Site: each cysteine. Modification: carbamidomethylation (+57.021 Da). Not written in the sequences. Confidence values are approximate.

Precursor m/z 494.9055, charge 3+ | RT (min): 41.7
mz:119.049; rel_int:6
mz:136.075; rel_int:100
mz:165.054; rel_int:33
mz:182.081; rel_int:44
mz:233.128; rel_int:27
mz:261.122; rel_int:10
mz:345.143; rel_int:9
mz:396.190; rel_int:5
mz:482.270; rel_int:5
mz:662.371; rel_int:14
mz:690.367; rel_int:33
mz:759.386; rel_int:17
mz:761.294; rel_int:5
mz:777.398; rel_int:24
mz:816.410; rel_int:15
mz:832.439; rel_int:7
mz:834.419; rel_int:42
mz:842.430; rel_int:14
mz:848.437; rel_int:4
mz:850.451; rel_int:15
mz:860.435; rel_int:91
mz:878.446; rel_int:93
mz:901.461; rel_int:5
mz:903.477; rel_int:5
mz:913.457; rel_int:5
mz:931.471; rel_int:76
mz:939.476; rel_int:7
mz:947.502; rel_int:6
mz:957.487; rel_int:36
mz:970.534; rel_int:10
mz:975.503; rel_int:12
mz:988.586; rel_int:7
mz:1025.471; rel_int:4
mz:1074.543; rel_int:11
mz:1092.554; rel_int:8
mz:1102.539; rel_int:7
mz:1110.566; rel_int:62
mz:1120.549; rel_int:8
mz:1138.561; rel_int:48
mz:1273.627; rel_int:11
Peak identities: 182.081 y1 +Y | 345.143 y2 +Y | 482.270 b4 | 690.367 b6 +AH | 777.398 b7 +S | 878.446 b8 +T | 975.503 b9 +P | 1138.561 b10 +Y | 233.128 b4-NH3 2+ | 759.386 b7-H2O | 860.435 b8-H2O | 957.487 b9-H2O | 1120.549 b10-H2O | 662.371 a6 | 850.451 a8 | 947.502 a9 | 1110.566 a10 | 261.122 internal-PY | 136.075 imm(Y)
Ranked matches:
#1 LPRDAHSTPYYY (0.99)
Elemental formula: C69H95N17O20; Calculated mass: 1481.6939 Da; Error: +0.5 ppm; Share of listed intensity explained: 69%; Bonds covered: 7 of 11; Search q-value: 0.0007; Neutral mass: 1481.695 Da; Order taken from the database: L1-D4, A5-H6

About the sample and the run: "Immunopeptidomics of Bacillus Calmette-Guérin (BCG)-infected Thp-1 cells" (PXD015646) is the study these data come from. Recorded for this sample: organism: Homo sapiens infected with Mycobacterium bovis BCG; strain: THP-1; material: macrophage-like cells (PMA-differentiated); treatment: infection with BCG-GFP; extract: HLA class I-bound peptides (W6/32 immunoprecipitation); fraction: pooled odd HPLC fractions. No enzymatic digestion preceded the measurement of these peptides. Instrument = Orbitrap Fusion Lumos.